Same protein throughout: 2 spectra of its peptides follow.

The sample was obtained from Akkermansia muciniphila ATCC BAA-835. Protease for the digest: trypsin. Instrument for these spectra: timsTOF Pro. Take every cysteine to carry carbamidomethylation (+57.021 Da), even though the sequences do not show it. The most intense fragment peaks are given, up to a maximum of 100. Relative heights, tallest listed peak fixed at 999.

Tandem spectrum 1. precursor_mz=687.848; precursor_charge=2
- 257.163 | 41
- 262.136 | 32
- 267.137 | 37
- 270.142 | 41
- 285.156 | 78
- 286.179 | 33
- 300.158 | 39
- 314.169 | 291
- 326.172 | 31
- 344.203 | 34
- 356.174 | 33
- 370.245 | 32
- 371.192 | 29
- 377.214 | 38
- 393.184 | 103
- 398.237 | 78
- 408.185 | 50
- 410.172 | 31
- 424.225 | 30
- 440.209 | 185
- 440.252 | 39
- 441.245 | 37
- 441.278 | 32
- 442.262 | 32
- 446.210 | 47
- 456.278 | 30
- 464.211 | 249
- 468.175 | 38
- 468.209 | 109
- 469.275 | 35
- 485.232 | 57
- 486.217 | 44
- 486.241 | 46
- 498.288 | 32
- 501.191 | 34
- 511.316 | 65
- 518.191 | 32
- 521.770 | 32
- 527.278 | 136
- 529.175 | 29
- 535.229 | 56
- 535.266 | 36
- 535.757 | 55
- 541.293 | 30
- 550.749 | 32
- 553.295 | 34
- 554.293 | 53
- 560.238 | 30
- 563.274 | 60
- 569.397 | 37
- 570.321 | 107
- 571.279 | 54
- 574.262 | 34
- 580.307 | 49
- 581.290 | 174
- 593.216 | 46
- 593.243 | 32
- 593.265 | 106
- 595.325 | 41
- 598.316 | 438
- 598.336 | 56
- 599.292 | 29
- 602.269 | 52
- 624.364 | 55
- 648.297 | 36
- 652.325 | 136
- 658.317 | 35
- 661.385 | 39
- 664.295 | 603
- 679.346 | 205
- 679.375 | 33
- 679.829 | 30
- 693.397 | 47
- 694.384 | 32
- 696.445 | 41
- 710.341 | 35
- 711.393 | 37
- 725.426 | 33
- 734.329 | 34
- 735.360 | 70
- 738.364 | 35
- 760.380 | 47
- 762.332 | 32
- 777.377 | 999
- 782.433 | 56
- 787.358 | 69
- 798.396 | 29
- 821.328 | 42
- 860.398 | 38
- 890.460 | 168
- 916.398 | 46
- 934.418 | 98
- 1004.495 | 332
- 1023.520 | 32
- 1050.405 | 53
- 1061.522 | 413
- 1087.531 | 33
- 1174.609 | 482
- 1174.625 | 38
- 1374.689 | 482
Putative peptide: AEIGNIIAEAMDK
ID confidence: very high
Other candidates: nothing close
Peaks accounted for:
262.136 → y2
285.156 → int(IGN)
286.179 → a3
314.169 → b3
371.192 → b4
393.184 → y3
398.237 → int(IGNI)
446.210 → y4-H2O
464.211 → y4
468.209 → b5-NH3
485.232 → b5
570.321 → a6
580.307 → b6-H2O
581.290 → b6-NH3
593.265 → y5
598.316 → b6
652.325 → y12^2
664.295 → y6
679.346 → prec-NH3^2
693.397 → b7-H2O
694.384 → b7-NH3
711.393 → b7
777.377 → y7
782.433 → b8
890.460 → y8
1004.495 → y9
1061.522 → y10
1174.609 → y11
1374.689 → prec

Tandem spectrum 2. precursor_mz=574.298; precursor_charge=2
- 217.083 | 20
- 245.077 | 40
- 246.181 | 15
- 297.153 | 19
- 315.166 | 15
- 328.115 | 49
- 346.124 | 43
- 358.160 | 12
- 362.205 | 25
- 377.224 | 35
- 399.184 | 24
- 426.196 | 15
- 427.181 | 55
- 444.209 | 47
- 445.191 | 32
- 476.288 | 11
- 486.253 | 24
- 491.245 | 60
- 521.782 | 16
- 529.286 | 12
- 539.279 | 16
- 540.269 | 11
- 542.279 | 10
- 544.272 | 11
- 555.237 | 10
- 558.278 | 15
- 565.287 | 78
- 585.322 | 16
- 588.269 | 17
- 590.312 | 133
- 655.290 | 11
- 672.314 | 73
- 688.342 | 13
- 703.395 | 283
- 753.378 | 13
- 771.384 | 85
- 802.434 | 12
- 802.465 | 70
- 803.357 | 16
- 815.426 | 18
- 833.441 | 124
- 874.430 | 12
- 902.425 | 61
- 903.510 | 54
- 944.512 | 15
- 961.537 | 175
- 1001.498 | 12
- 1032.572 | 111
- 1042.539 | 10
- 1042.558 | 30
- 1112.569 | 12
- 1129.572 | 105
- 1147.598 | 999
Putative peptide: DETVIVEGSAK
ID confidence: high
Other candidates: nothing close
Peaks accounted for:
217.083 → a2
245.077 → b2
328.115 → b3-H2O
346.124 → b3
362.205 → y4
427.181 → b4-H2O
445.191 → b4
491.245 → y5
540.269 → b5-H2O
558.278 → b5
565.287 → prec-H2O^2
590.312 → y6
703.395 → y7
802.465 → y8
903.510 → y9
Looks chimeric with: DAKEEVVMVK, charge 2, m/z 574.31; its peaks: y2 246.181, b3 315.166, y3 377.224, b4 444.209, y4 476.288, b6 672.314, b7 771.384, y7 833.441, b8 902.425, y8 961.537, b9 1001.498, y9 1032.572

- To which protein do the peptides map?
  Chaperonin GroEL (groEL, B2UKV8).

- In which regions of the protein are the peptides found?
  AEIGNIIAEAMDK (155-167), DETVIVEGSAK (327-337).

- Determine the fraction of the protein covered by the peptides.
  They cover 24 of 550 residues (4%).